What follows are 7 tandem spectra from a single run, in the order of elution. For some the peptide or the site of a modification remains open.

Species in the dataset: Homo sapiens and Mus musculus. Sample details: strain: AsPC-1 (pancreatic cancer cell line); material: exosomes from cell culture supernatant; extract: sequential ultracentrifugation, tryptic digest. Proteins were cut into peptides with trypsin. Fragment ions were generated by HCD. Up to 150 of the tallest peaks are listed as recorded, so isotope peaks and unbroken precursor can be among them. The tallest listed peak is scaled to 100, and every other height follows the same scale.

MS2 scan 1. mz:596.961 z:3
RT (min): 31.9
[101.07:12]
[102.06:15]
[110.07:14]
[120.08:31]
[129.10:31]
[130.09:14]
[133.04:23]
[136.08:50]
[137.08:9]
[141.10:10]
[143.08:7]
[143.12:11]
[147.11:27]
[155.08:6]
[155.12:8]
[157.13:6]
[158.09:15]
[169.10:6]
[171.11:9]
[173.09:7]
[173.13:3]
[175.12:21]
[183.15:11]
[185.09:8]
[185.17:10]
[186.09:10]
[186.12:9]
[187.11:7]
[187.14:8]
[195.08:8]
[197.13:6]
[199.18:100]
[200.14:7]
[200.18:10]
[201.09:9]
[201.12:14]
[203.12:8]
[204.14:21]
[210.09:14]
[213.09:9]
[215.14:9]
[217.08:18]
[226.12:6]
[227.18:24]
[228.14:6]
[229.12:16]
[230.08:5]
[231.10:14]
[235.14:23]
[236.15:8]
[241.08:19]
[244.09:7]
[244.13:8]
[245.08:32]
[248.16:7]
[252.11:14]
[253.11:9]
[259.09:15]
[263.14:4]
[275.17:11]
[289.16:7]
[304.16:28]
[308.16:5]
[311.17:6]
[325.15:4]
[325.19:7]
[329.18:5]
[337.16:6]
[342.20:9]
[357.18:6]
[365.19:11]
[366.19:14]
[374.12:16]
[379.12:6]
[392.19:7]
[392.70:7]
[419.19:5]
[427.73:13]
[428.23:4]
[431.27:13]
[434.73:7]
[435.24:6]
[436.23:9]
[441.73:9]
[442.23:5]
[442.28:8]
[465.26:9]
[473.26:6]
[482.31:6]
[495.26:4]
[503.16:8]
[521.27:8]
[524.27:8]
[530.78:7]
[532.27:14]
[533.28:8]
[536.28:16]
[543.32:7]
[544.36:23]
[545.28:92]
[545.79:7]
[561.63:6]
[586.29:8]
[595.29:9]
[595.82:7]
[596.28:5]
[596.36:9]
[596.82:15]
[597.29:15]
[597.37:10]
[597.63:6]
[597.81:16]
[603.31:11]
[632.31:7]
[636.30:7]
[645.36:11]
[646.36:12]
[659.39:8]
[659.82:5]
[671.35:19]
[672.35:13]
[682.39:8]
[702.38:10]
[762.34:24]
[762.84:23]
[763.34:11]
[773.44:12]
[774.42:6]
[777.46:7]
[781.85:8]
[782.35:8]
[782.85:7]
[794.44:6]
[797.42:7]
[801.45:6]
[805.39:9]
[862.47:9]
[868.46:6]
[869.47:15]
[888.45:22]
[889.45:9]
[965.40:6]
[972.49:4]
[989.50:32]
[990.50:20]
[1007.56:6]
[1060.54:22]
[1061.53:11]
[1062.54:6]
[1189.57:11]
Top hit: unassigned

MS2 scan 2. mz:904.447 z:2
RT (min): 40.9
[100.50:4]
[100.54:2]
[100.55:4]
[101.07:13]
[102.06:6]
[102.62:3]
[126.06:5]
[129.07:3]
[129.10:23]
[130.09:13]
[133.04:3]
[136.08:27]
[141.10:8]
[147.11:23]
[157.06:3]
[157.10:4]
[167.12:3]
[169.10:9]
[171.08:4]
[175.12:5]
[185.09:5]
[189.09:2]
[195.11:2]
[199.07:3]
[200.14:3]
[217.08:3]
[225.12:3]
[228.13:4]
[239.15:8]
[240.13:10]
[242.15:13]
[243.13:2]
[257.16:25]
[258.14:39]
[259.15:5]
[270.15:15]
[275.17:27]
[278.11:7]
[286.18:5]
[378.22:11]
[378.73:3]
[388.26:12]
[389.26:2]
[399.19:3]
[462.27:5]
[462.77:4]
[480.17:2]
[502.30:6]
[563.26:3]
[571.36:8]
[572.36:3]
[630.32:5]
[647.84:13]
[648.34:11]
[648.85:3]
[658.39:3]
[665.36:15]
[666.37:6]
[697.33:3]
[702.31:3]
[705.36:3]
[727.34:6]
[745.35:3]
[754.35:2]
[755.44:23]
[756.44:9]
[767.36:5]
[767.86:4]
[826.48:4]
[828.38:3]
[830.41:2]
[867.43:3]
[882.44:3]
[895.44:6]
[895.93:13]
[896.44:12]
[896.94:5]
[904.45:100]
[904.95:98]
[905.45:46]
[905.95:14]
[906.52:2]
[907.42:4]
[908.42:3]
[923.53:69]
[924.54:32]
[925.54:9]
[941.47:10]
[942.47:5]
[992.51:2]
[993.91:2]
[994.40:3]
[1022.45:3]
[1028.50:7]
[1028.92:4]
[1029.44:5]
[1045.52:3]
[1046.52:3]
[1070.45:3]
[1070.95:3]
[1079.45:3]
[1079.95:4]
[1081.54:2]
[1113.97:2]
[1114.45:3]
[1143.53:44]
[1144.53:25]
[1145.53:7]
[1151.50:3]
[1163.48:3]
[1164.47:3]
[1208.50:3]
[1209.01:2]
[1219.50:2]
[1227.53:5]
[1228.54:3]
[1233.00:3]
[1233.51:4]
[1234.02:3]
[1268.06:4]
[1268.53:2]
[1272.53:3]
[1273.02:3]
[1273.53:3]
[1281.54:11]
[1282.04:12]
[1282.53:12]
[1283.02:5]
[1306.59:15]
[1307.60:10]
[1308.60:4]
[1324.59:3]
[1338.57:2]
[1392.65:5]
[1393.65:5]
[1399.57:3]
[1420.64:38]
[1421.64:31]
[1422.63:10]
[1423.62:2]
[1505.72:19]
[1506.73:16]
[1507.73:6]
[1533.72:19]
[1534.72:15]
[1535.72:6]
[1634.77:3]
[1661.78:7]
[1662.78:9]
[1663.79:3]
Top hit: (fo)-QLEDGRTLSDYNIQK (confidence 0.90)
Cleavages seen: 13 of 14 | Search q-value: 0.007 | Order taken from the database: G5-R6
Matched peaks: immonium Q at 101.07 | immonium E at 102.06 | a1 at 129.07 | y1-H2O at 129.10 | y1-NH3 at 130.09 | immonium Y at 136.08 | y1 at 147.11 | b1 at 157.06 | int. NI-CO at 200.14 | int. LE-H2O at 225.12 | int. NI at 228.13 | a2 at 242.15 | int. LE at 243.13 | y2-H2O at 257.16 | y2-NH3 at 258.14 | y2-NH3 M+1 at 259.15 | b2 at 270.15 | y2 at 275.17 | int. YN at 278.11 | y3 at 388.26 | y3 M+1 at 389.26 | b3 at 399.19 | int. SDYN at 480.17 | y4 at 502.30 | y11(2+) at 647.84 | y11(2+) M+1 at 648.34 | y11(2+) M+2 at 648.85 | y5 at 665.36 | y5 M+1 at 666.37 | b12-NH3(2+) at 702.31 | y12(2+) at 705.36 | b6 at 727.34 | b13(2+) at 767.36 | b13(2+) M+1 at 767.86 | b7 at 828.38 | y7 at 867.43 | precursor-H2O(2+) at 895.44 | precursor-NH3(2+) at 895.93 | precursor-NH3(2+) M+1 at 896.44 | precursor-NH3(2+) M+2 at 896.94 | precursor(2+) at 904.45 | precursor(2+) M+1 at 904.95 | precursor(2+) M+2 at 905.45 | precursor(2+) M+3 at 905.95 | b8 at 941.47 | b8 M+1 at 942.47 | b9 at 1028.50 | b10 at 1143.53 | b10 M+1 at 1144.53 | b10 M+2 at 1145.53 | b11 at 1306.59 | b11 M+1 at 1307.60 | b11 M+2 at 1308.60 | a12 at 1392.65 | a12 M+1 at 1393.65 | b12 at 1420.64 | b12 M+1 at 1421.64 | b12 M+2 at 1422.63 | a13 at 1505.72 | a13 M+1 at 1506.73 | a13 M+2 at 1507.73 | b13 at 1533.72 | b13 M+1 at 1534.72 | b13 M+2 at 1535.72 | b14 at 1661.78 | b14 M+1 at 1662.78 | b14 M+2 at 1663.79

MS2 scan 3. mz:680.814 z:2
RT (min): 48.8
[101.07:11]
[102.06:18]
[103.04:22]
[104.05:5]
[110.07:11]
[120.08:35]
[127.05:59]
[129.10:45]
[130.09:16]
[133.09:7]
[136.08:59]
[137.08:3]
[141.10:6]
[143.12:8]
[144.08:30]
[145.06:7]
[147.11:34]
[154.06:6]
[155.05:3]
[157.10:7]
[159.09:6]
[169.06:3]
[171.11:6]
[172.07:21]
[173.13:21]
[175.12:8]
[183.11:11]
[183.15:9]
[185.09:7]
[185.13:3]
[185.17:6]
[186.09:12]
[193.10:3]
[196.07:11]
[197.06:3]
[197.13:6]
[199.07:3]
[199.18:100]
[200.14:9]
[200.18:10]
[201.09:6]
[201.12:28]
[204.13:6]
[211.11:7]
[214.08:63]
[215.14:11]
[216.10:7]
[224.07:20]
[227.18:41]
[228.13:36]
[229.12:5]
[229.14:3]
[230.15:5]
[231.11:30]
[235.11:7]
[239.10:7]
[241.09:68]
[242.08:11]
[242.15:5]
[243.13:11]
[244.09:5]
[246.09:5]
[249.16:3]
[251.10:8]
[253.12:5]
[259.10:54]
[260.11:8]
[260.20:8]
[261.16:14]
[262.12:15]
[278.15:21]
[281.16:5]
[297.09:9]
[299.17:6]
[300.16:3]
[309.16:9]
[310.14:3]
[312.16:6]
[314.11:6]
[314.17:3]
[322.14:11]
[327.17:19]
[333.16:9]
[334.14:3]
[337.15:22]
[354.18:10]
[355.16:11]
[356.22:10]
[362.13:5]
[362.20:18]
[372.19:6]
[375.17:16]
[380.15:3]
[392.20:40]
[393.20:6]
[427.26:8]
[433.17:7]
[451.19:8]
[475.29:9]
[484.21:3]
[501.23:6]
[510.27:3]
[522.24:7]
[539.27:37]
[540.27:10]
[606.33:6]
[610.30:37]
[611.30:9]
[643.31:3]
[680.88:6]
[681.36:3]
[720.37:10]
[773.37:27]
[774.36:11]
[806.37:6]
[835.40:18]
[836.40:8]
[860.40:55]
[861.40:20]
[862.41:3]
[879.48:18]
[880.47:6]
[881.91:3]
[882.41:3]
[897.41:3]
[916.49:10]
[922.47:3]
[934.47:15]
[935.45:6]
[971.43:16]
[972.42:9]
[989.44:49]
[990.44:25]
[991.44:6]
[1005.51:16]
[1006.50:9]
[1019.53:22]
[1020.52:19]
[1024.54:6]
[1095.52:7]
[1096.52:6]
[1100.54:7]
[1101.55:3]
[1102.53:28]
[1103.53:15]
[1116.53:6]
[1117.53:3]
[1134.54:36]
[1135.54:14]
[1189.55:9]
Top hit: (cam)-NSLESYAFNMK (confidence 0.90)
Cleavages seen: 10 of 10 | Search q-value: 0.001 | Order taken from the database: none
Matched peaks: immonium E at 102.06 | immonium M at 104.05 | immonium F at 120.08 | y1-H2O at 129.10 | y1-NH3 at 130.09 | immonium Y at 136.08 | immonium Y M+1 at 137.08 | a1 at 144.08 | y1 at 147.11 | b1 at 172.07 | int. SL-CO at 173.13 | int. SL-H2O at 183.11 | int. SL at 201.12 | int. LE-CO at 215.14 | a2 at 231.11 | int. YA at 235.11 | b2-H2O at 241.09 | b2-NH3 at 242.08 | int. LE at 243.13 | int. NM at 246.09 | int. SY at 251.10 | b2 at 259.10 | b2 M+1 at 260.11 | int. FN at 262.12 | y2 at 278.15 | int. SYA at 322.14 | int. AFN at 333.16 | b3-H2O at 354.18 | b3-NH3 at 355.16 | int. ESY-H2O at 362.13 | b3 at 372.19 | y3-NH3 at 375.17 | int. ESY at 380.15 | y3 at 392.20 | y3 M+1 at 393.20 | int. ESYA at 451.19 | b4-NH3 at 484.21 | b4 at 501.23 | y4-NH3 at 522.24 | y4 at 539.27 | y4 M+1 at 540.27 | y5 at 610.30 | y5 M+1 at 611.30 | y6 at 773.37 | y6 M+1 at 774.36 | y7 at 860.40 | y7 M+1 at 861.40 | y7 M+2 at 862.41 | y8-H2O at 971.43 | y8 at 989.44 | y8 M+1 at 990.44 | y8 M+2 at 991.44 | y9 at 1102.53 | y9 M+1 at 1103.53 | y10 at 1189.55

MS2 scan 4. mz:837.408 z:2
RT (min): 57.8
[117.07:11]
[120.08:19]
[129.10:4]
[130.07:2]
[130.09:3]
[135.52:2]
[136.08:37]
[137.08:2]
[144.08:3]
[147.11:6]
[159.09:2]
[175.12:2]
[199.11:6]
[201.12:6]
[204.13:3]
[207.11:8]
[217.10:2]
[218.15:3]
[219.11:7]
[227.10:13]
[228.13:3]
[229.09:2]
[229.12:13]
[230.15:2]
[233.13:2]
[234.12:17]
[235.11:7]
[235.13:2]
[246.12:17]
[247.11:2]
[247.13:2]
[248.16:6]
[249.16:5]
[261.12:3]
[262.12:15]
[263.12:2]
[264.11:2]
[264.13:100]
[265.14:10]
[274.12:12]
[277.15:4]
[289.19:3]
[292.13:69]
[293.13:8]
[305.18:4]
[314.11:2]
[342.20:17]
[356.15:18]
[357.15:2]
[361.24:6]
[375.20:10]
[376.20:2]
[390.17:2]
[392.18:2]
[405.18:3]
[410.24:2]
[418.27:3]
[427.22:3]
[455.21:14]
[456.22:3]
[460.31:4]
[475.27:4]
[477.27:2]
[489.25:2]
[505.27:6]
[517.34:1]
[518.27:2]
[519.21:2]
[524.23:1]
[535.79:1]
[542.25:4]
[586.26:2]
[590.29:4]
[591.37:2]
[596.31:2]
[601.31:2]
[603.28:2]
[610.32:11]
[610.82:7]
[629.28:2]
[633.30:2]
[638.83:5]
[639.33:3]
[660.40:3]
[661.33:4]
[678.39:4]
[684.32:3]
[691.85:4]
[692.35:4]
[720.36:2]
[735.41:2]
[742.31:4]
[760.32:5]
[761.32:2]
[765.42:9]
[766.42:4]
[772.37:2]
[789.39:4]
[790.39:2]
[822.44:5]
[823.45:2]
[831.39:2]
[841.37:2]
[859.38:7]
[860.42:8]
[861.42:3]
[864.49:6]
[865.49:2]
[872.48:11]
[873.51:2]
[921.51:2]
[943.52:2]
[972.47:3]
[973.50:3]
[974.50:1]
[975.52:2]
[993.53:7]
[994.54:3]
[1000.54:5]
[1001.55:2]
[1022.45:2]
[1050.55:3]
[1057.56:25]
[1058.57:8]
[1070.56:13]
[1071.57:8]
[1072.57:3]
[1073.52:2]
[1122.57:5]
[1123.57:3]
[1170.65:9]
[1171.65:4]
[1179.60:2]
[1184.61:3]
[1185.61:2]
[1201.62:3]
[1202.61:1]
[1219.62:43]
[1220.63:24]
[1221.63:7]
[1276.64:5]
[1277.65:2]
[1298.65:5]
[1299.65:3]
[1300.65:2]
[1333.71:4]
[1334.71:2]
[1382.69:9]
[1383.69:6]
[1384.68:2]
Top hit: (cam)-SFYPEEVSSMVLTK (confidence 0.70); none of these (confidence 0.30)
Matched peaks: a1 at 117.07 | immonium F at 120.08 | y1-H2O at 129.10 | y1-NH3 at 130.09 | immonium Y at 136.08 | immonium Y M+1 at 137.08 | y1 at 147.11 | int. PE-CO at 199.11 | int. EV-CO at 201.12 | int. PE at 227.10 | int. EV at 229.12 | y2-H2O at 230.15 | int. YP-CO at 233.13 | y2 at 248.16 | int. YP at 261.12 | a2 at 264.13 | a2 M+1 at 265.14 | b2-H2O at 274.12 | b2 at 292.13 | b2 M+1 at 293.13 | int. PEE at 356.15 | int. PEE M+1 at 357.15 | y3 at 361.24 | int. YPE at 390.17 | int. VSSM at 405.18 | int. PEEV at 455.21 | int. PEEV M+1 at 456.22 | y4 at 460.31 | int. YPEE at 519.21 | int. PEEVS at 542.25 | y11-H2O(2+) at 601.31 | y11(2+) at 610.32 | y11(2+) M+1 at 610.82 | int. PEEVSS at 629.28 | y6 at 678.39 | y12(2+) at 691.85 | y12(2+) M+1 at 692.35 | y7 at 765.42 | y7 M+1 at 766.42 | y8 at 864.49 | y8 M+1 at 865.49 | y9-H2O at 975.52 | y9 at 993.53 | y9 M+1 at 994.54 | y10 at 1122.57 | y10 M+1 at 1123.57 | y11-H2O at 1201.62 | y11-H2O M+1 at 1202.61 | y11 at 1219.62 | y11 M+1 at 1220.63 | y11 M+2 at 1221.63 | y12 at 1382.69 | y12 M+1 at 1383.69 | y12 M+2 at 1384.68

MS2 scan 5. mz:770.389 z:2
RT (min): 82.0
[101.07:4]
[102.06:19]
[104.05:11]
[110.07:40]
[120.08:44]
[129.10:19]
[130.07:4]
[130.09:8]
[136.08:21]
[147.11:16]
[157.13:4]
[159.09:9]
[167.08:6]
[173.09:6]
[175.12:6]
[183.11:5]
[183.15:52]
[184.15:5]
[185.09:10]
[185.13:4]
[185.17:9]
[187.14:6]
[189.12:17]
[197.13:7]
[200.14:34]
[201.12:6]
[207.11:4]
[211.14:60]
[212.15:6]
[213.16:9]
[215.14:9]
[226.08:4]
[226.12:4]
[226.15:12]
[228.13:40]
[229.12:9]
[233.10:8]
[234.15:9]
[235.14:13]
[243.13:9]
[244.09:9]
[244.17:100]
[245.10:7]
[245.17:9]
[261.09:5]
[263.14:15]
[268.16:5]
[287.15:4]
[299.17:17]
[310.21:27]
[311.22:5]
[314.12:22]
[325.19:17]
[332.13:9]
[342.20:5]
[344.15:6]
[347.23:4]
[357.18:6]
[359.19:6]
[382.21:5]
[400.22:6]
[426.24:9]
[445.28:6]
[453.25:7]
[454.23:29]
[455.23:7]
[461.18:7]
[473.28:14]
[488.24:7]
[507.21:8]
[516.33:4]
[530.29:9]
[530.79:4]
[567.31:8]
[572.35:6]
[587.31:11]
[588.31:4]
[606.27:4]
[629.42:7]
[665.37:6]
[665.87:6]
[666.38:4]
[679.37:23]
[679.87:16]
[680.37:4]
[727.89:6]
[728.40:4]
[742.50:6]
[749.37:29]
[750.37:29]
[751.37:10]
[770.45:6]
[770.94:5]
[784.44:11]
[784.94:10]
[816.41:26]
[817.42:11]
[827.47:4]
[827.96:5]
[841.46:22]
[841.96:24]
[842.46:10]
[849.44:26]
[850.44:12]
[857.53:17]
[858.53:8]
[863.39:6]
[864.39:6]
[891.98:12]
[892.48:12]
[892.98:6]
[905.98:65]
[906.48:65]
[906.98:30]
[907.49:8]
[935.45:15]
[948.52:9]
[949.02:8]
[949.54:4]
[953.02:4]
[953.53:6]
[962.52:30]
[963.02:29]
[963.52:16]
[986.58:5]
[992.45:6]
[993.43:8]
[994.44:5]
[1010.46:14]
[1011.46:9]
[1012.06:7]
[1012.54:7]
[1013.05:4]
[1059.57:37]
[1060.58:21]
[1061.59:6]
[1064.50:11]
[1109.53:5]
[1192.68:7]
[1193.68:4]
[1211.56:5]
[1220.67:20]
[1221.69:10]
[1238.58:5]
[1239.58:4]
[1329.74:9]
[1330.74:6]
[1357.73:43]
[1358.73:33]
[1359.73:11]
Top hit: NLATAYDNFVELVA (confidence 0.95)
Cleavages seen: 8 of 13 | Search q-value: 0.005 | Order taken from the database: N1-L2, A5-N8, V13-A14
Matched peaks: immonium E at 102.06 | immonium F at 120.08 | immonium Y at 136.08 | y2 at 189.12 | a2 at 200.14 | b2 at 228.13 | b3 at 299.17 | b4-H2O at 382.21 | b4 at 400.22 | b5-H2O at 453.25 | b5-NH3 at 454.23 | b5-NH3 M+1 at 455.23 | b8 at 863.39 | b8 M+1 at 864.39 | b9-H2O at 992.45 | b9-NH3 at 993.43 | b9-NH3 M+1 at 994.44 | b9 at 1010.46 | b9 M+1 at 1011.46 | b10 at 1109.53 | b11 at 1238.58 | b11 M+1 at 1239.58

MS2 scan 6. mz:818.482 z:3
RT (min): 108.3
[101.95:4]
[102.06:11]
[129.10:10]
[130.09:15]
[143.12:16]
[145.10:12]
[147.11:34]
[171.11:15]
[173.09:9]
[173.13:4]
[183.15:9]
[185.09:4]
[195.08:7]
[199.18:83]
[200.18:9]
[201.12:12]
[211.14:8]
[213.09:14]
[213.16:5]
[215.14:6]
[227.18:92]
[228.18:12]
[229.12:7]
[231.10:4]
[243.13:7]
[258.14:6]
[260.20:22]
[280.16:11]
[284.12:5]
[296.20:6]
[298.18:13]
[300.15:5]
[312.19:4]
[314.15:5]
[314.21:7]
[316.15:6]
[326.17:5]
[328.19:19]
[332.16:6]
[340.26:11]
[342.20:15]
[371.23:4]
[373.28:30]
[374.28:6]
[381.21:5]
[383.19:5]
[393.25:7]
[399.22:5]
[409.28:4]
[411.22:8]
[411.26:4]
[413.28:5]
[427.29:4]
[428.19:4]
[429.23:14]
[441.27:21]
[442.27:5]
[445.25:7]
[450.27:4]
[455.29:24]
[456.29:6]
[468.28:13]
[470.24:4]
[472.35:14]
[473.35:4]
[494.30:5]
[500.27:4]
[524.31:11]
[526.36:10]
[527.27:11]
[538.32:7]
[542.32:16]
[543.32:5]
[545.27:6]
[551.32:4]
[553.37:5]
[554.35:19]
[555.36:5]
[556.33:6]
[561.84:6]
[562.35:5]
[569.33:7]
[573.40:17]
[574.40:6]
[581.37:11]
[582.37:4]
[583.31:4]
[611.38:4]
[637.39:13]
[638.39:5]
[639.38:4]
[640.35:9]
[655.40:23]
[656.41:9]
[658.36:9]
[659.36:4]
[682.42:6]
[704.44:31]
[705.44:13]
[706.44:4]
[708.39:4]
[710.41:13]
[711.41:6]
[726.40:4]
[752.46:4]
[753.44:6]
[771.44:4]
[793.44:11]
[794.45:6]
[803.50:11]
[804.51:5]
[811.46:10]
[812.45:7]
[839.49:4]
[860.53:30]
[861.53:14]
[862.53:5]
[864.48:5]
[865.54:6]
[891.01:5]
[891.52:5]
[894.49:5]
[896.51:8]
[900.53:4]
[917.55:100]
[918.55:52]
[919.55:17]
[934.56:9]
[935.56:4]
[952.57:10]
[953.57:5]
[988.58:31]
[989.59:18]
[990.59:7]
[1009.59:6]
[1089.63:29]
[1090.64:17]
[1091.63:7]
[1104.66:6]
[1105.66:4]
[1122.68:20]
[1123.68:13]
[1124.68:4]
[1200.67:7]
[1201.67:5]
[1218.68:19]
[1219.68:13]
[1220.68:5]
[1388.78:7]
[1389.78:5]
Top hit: LLLDVTPLSLGIETAGGVMTVLIK (confidence 0.99)
Cleavages seen: 22 of 23 | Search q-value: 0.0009 | Order taken from the database: none
Matched peaks: immonium E at 102.06 | y1-H2O at 129.10 | y1-NH3 at 130.09 | int. LG-CO at 143.12 | int. TA-CO at 145.10 | y1 at 147.11 | int. LG at 171.11 | int. TA at 173.09 | int. VT-CO at 173.13 | int. PL-CO at 183.15 | a2 at 199.18 | a2 M+1 at 200.18 | int. VT at 201.12 | int. PL at 211.14 | int. ET-H2O at 213.09 | int. VL at 213.16 | int. IE-CO at 215.14 | b2 at 227.18 | b2 M+1 at 228.18 | int. LD at 229.12 | int. ET at 231.10 | int. IE at 243.13 | int. SLG at 258.14 | y2 at 260.20 | int. VTP-H2O at 280.16 | int. LSL-H2O at 296.20 | int. VTP at 298.18 | int. GIE at 300.15 | int. TPL at 312.19 | int. VMT-H2O at 314.15 | int. LSL at 314.21 | int. DVT at 316.15 | int. LDV at 328.19 | int. VMT at 332.16 | b3 at 340.26 | int. LLD at 342.20 | int. LSLG at 371.23 | y3 at 373.28 | y3 M+1 at 374.28 | y7-H2O(2+) at 393.25 | int. TPLS at 399.22 | a4 at 427.29 | int. LDVT at 429.23 | int. LLDV at 441.27 | int. LLDV M+1 at 442.27 | int. MTVL at 445.25 | y9-H2O(2+) at 450.27 | b4 at 455.29 | b4 M+1 at 456.29 | int. PLSLG at 468.28 | y4 at 472.35 | y4 M+1 at 473.35 | a5 at 526.36 | b5 at 554.35 | b5 M+1 at 555.36 | y5 at 573.40 | y5 M+1 at 574.40 | int. PLSLGI at 581.37 | int. PLSLGI M+1 at 582.37 | b6-H2O at 637.39 | b6-H2O M+1 at 638.39 | b6 at 655.40 | b6 M+1 at 656.41 | y6 at 704.44 | y6 M+1 at 705.44 | y6 M+2 at 706.44 | b7 at 752.46 | y7 at 803.50 | y7 M+1 at 804.51 | y8 at 860.53 | y8 M+1 at 861.53 | y8 M+2 at 862.53 | b8 at 865.54 | y18-H2O(2+) at 891.01 | y18-H2O(2+) M+1 at 891.52 | y9 at 917.55 | y9 M+1 at 918.55 | y9 M+2 at 919.55 | b9-H2O at 934.56 | b9-H2O M+1 at 935.56 | b9 at 952.57 | b9 M+1 at 953.57 | y10 at 988.58 | y10 M+1 at 989.59 | y10 M+2 at 990.59 | y11 at 1089.63 | y11 M+1 at 1090.64 | y11 M+2 at 1091.63 | b11-H2O at 1104.66 | b11-H2O M+1 at 1105.66 | b11 at 1122.68 | b11 M+1 at 1123.68 | b11 M+2 at 1124.68 | y12-H2O at 1200.67 | y12-H2O M+1 at 1201.67 | y12 at 1218.68 | y12 M+1 at 1219.68 | y12 M+2 at 1220.68 | y14 at 1388.78 | y14 M+1 at 1389.78

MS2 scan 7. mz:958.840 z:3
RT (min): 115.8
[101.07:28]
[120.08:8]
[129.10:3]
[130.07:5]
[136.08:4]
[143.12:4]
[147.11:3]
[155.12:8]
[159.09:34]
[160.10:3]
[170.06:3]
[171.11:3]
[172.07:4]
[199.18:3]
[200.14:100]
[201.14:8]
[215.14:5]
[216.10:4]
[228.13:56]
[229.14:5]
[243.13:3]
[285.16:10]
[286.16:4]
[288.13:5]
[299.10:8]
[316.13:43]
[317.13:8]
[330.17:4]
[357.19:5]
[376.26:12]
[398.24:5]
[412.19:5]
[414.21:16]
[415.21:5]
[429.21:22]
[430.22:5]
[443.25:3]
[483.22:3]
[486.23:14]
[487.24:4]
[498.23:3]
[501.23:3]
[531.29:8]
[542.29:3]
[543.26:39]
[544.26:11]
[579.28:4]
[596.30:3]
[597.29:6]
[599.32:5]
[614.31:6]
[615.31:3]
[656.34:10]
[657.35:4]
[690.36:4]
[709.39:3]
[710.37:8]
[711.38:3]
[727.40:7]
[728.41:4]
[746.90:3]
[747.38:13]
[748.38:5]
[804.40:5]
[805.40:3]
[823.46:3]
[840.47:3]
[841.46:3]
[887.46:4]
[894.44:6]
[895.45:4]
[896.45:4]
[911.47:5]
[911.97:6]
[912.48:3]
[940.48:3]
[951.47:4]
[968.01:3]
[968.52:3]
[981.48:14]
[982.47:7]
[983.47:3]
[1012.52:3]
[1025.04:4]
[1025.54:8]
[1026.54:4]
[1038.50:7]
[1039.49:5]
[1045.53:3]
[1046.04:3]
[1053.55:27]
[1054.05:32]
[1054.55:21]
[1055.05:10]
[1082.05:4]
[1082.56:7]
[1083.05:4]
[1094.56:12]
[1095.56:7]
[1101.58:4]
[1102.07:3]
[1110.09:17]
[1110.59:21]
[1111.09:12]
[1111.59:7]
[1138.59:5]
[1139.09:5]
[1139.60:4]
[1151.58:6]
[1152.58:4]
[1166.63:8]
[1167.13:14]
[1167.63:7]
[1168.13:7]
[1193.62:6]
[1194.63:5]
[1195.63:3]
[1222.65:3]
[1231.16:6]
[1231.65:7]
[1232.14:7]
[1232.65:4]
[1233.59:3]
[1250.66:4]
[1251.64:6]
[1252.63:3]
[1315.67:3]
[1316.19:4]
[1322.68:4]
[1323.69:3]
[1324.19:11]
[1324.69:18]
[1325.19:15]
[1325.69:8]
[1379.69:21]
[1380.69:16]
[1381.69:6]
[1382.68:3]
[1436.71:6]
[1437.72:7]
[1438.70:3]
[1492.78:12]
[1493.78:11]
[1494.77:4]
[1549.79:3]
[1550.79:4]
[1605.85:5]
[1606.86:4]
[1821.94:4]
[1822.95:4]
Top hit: (cam)-AVWEILGNLSEILGEVLSFGGNRTDK (confidence 0.75); none of these (confidence 0.25)
Matched peaks: a1 at 101.07 | immonium F at 120.08 | y1-H2O at 129.10 | int. LG-CO at 143.12 | y1 at 147.11 | immonium W at 159.09 | immonium W M+1 at 160.10 | int. LG at 171.11 | int. GN at 172.07 | a2 at 200.14 | a2 M+1 at 201.14 | int. EI-CO at 215.14 | b2 at 228.13 | b2 M+1 at 229.14 | int. EI at 243.13 | int. LGN at 285.16 | int. LGN M+1 at 286.16 | int. WE-CO at 288.13 | int. WE at 316.13 | int. WE M+1 at 317.13 | int. LSE at 330.17 | int. ILGN at 398.24 | b3 at 414.21 | int. WEI at 429.21 | int. WEI M+1 at 430.22 | int. LSEI at 443.25 | int. WEIL at 542.29 | b4 at 543.26 | b4 M+1 at 544.26 | b5 at 656.34 | b5 M+1 at 657.35 | y6 at 690.36 | y14(2+) at 746.90 | y7 at 747.38 | y7 M+1 at 748.38 | y8 at 894.44 | y8 M+1 at 895.45 | y8 M+2 at 896.45 | y17(2+) at 911.47 | y17(2+) M+1 at 911.97 | y17(2+) M+2 at 912.48 | b8 at 940.48 | y18(2+) at 968.01 | y18(2+) M+1 at 968.52 | y9 at 981.48 | y9 M+1 at 982.47 | y9 M+2 at 983.47 | y19(2+) at 1025.04 | y19(2+) M+1 at 1025.54 | y20(2+) at 1053.55 | y20(2+) M+1 at 1054.05 | y20(2+) M+2 at 1054.55 | y20(2+) M+3 at 1055.05 | y10 at 1094.56 | y10 M+1 at 1095.56 | y21-NH3(2+) at 1101.58 | y21(2+) at 1110.09 | y21(2+) M+1 at 1110.59 | y21(2+) M+2 at 1111.09 | y21(2+) M+3 at 1111.59 | y22(2+) at 1166.63 | y22(2+) M+1 at 1167.13 | y22(2+) M+2 at 1167.63 | y22(2+) M+3 at 1168.13 | y11 at 1193.62 | y11 M+1 at 1194.63 | y11 M+2 at 1195.63 | y23(2+) at 1231.16 | b11-H2O at 1251.64 | b11-NH3 at 1252.63 | y24-NH3(2+) at 1315.67 | y12 at 1322.68 | y12 M+1 at 1323.69 | y24(2+) at 1324.19 | y24(2+) M+1 at 1324.69 | y24(2+) M+2 at 1325.19 | y24(2+) M+3 at 1325.69 | y13 at 1379.69 | y13 M+1 at 1380.69 | y13 M+2 at 1381.69 | y14 at 1492.78 | y14 M+1 at 1493.78 | y14 M+2 at 1494.77 | y15 at 1605.85 | y15 M+1 at 1606.86 | y17 at 1821.94 | y17 M+1 at 1822.95